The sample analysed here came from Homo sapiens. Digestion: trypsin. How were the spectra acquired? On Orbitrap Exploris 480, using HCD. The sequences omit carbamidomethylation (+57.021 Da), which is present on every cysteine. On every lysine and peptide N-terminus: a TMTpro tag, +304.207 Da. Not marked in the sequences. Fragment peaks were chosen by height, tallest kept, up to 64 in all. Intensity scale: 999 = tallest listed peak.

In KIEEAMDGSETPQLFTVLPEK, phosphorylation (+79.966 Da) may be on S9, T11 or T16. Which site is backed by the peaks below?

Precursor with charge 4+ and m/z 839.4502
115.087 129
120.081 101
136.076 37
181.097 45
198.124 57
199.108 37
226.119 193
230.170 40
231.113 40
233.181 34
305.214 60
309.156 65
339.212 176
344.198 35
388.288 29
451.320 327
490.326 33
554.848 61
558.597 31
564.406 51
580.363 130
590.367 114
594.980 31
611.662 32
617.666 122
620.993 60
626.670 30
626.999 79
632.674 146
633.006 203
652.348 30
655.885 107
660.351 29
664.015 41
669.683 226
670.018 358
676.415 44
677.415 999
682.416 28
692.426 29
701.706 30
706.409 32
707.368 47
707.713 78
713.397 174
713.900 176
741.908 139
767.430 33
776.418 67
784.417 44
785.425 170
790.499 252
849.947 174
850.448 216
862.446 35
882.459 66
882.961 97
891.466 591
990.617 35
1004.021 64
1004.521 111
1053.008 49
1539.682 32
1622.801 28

It is T11, and not S9, that fits b9 2+ at 785.425 and b10 2+ at 849.947. There is a fit between y6 at 990.617 and b13 2+ at 1053.008 and T11, and none between y6 at 990.617 and b13 2+ at 1053.008 and T16. The modification is on T11: KIEEAMDGSET[Phospho]PQLFTVLPEK.

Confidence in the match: 95%
Interpreted peaks:
120.08,immonium F
198.12,internal PQ-CO
226.12,internal PQ
305.21,whole tag
339.21,y3 2+
451.32,y1
490.33,b3 2+
554.85,b4 2+
580.36,y2
590.37,b5 2+
655.89,b6 2+
677.42,y3
713.40,b7 2+
713.90,b7 2+ M+1
741.91,b8 2+
776.42,b9-H2O 2+
785.43,b9 2+
790.50,y4
849.95,b10 2+
850.45,b10 2+ M+1
891.47,b11-H3PO4 2+
990.62,y6
1004.02,b13-H3PO4 2+
1004.52,b13-H3PO4 2+ M+1
1053.01,b13 2+